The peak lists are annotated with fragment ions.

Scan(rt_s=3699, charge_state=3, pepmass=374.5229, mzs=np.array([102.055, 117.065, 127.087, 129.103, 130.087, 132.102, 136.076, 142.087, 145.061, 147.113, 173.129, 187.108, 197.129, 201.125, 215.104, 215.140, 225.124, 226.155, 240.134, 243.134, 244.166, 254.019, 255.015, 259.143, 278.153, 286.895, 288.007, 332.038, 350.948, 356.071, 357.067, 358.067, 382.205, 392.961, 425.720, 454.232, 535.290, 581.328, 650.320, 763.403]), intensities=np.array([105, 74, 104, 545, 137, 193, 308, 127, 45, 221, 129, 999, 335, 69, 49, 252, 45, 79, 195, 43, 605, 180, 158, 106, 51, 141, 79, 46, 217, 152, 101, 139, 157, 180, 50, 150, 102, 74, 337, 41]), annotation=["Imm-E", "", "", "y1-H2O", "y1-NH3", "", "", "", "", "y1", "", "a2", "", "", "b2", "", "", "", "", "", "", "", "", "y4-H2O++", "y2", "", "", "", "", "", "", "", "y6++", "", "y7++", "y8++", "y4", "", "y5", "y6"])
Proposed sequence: DVGSLDEKMK [0.99]
Mods: none
Calculated monoisotopic mass: 1120.5434 Da
Precursor mass error: +3.1 ppm
Explained intensity: 43%
Bonds covered: 7 of 9
Source protein: Protein S100-A13 (S100A13, Q99584)
Neutral mass: 1120.547 Da
Order not fixed by the main ion series: D1-V2, E7-K8

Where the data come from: Material from Homo sapiens was analysed. The sample: material: colorectal tissue, microdissected cells (FFPE); clinical group: adenoma. Digestion protease: trypsin. Precursors were fragmented using HCD.